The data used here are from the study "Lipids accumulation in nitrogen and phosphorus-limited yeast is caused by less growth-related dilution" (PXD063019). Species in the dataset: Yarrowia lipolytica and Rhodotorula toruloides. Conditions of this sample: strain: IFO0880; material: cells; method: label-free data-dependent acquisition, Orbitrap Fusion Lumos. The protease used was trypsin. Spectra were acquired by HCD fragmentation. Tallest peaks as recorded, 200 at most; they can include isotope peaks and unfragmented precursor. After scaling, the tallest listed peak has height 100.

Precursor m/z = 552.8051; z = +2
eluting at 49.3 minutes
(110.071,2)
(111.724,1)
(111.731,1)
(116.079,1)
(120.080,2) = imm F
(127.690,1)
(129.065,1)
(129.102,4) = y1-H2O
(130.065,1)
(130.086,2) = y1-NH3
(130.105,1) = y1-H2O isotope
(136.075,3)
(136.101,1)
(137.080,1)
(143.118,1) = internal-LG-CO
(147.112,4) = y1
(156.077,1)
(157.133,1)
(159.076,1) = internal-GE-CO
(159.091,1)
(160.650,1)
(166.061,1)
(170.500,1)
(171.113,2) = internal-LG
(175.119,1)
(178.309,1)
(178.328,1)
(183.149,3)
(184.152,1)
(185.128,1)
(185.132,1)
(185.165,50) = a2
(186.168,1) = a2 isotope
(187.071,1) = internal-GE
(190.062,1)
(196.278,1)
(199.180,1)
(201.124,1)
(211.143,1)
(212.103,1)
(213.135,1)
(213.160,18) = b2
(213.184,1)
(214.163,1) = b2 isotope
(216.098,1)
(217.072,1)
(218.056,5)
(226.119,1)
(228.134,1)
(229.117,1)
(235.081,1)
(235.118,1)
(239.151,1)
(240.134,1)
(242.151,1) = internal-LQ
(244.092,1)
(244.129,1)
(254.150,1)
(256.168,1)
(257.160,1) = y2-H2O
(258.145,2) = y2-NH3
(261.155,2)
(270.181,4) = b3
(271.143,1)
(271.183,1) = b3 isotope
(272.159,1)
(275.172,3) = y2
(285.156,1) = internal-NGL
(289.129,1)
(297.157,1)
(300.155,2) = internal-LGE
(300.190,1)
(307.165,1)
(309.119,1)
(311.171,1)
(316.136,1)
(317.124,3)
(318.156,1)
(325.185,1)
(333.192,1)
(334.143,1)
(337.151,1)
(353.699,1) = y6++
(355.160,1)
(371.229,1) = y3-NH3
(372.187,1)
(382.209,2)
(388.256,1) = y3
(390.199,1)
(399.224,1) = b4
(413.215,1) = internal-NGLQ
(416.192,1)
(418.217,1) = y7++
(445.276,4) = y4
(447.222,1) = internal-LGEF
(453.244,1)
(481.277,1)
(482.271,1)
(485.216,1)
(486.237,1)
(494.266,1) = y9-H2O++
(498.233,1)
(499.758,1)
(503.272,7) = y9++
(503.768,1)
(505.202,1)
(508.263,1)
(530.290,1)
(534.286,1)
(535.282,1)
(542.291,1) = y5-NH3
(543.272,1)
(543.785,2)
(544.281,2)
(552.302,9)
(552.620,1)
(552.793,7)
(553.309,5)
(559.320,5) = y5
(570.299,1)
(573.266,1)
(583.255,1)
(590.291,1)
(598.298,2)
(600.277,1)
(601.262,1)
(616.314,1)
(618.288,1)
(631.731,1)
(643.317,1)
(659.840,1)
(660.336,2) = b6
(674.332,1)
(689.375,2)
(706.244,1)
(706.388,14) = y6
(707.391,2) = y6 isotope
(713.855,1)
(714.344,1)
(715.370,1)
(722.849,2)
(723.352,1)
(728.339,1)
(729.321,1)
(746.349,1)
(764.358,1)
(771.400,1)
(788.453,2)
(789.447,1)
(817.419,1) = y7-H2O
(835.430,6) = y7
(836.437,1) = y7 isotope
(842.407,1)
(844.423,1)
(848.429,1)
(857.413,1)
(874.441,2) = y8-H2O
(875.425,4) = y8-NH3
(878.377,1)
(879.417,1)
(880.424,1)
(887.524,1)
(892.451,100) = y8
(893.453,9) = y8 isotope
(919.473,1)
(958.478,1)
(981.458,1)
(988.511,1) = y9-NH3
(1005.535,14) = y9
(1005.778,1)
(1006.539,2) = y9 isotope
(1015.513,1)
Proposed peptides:
  VLGEFNGLQK: 99%
PTMs: none; Molecular formula: C50H81N13O15; Theoretical neutral mass: 1103.5975 Da; Error: -1.7 ppm; Matched intensity: 70%; Backbone bonds with an ion: 9 of 9